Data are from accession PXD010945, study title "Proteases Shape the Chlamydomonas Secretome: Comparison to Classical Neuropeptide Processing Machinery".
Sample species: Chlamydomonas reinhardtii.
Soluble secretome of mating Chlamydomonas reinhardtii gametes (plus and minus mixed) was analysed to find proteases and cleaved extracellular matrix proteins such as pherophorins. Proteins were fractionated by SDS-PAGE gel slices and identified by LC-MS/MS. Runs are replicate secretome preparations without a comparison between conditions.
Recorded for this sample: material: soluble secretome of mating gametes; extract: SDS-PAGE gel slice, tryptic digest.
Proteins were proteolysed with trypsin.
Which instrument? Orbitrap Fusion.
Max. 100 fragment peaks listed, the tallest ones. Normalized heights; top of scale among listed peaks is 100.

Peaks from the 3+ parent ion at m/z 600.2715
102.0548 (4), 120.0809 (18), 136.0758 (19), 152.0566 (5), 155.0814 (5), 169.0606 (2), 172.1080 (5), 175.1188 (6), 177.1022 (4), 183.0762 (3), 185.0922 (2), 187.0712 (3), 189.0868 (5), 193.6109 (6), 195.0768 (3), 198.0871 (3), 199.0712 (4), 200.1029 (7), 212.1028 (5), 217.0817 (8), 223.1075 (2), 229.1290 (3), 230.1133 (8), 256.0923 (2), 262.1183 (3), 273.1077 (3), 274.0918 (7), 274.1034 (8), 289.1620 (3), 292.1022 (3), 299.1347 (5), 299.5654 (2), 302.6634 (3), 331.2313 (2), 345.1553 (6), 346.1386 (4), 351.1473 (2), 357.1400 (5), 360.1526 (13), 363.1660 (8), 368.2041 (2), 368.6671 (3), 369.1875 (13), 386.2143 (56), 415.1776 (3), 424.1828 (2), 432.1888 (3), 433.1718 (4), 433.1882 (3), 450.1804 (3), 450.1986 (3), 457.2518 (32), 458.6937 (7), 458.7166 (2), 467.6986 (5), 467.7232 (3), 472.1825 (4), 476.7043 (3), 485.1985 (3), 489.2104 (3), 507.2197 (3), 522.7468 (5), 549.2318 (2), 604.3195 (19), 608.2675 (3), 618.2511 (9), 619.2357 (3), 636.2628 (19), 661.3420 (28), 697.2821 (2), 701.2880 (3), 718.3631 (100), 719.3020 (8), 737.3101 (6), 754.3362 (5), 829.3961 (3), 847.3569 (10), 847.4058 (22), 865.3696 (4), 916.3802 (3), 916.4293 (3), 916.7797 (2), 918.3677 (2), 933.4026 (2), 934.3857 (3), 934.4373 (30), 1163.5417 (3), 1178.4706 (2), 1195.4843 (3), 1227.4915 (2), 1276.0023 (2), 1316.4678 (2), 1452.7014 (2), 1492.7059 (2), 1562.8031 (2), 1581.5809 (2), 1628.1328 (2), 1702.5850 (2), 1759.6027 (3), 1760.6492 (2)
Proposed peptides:
#1 QAYSGETQSEGGFAPNR (confidence 99%)
Calculated monoisotopic mass: 1797.7918 Da; Error: +0.5 ppm; Explained intensity: 78%; Cleavages seen: 15 of 16; Species: Chlamydomonas reinhardtii; Measured neutral mass: 1797.793 Da
Matched peaks:
| m/z | ion |
|---|---|
| 175.12 | y1 +R |
| 289.16 | y2 +N |
| 386.21 | y3 +P |
| 193.61 | y3(2+) |
| 457.25 | y4 +A |
| 229.13 | y4(2+) |
| 604.32 | y5 +F |
| 302.66 | y5(2+) |
| 661.34 | y6 +G |
| 718.36 | y7 +G |
| 847.41 | y8 +E |
| 934.44 | y9 +S |
| 467.72 | y9(2+) |
| 1163.54 | y11 +TQ |
| 200.10 | b2 +QA |
| 363.17 | b3 +Y |
| 450.20 | b4 +S |
| 507.22 | b5 +G |
| 636.26 | b6 +E |
| 737.31 | b7 +T |
| 865.37 | b8 +Q |
| 1195.48 | b12 |
| 368.20 | y3-H2O |
| 369.19 | y3-NH3 |
| 829.40 | y8-H2O |
| 916.43 | y9-H2O |
| 458.72 | y9-H2O(2+) |
| 522.75 | y10-H2O(2+) |
| 183.08 | b2-NH3 |
| 345.16 | b3-H2O |
| 346.14 | b3-NH3 |
| 432.19 | b4-H2O |
| 433.17 | b4-NH3 |
| 489.21 | b5-H2O |
| 618.25 | b6-H2O |
| 619.24 | b6-NH3 |
| 719.30 | b7-H2O |
| 847.36 | b8-H2O |
| 934.39 | b9-H2O |
| 172.11 | a2 |
| 608.27 | a6 |
| 169.06 | internal GE-H2O |
| 187.07 | internal GE |
| 189.09 | internal SE-CO |
| 199.07 | internal SE-H2O |
| 212.10 | internal PN |
| 217.08 | internal SE |
| 230.11 | internal TQ |
| 256.09 | internal SGE-H2O |
| 262.12 | internal GGF |
| 274.10 | internal SGE |
| 102.05 | imm. E |
| 120.08 | imm. F |
| 136.08 | imm. Y |